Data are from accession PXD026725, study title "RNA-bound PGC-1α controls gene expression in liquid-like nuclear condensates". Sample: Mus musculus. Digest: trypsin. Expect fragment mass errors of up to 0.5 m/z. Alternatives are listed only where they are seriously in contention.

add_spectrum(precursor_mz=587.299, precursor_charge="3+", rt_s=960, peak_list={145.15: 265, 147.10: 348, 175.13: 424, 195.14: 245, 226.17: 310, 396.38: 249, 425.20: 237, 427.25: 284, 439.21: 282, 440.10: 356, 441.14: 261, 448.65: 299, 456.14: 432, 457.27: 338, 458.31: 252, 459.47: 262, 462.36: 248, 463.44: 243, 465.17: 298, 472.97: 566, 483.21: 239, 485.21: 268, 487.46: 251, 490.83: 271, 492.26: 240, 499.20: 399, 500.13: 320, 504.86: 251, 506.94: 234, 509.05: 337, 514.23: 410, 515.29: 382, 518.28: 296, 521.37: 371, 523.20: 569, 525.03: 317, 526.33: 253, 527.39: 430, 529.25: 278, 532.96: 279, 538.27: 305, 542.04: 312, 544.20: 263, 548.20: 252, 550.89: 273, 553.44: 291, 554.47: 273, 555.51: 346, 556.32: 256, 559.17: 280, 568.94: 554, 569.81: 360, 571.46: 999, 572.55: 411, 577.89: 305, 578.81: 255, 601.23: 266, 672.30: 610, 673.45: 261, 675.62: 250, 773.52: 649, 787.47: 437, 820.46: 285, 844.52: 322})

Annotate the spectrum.
y1 147.10, b4-NH3 483.21, y9^2 487.46, y5-H2O 553.44, y5 571.46, y5 M+1 572.55, b5 601.23, y6 or b6 672.30, y7 773.52, b7 787.47, y8 844.52

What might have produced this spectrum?
- KQNETADEATTPQAKK [0.99]

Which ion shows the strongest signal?
For m/z 571.46, the assignment is y5: the last 5 residues (PQAKK), charge 1+.

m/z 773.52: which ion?
For m/z 773.52, the assignment is y7: the last 7 residues (TTPQAKK), charge 1+.

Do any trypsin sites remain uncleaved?
The sequence shows 2: after K1 and K15.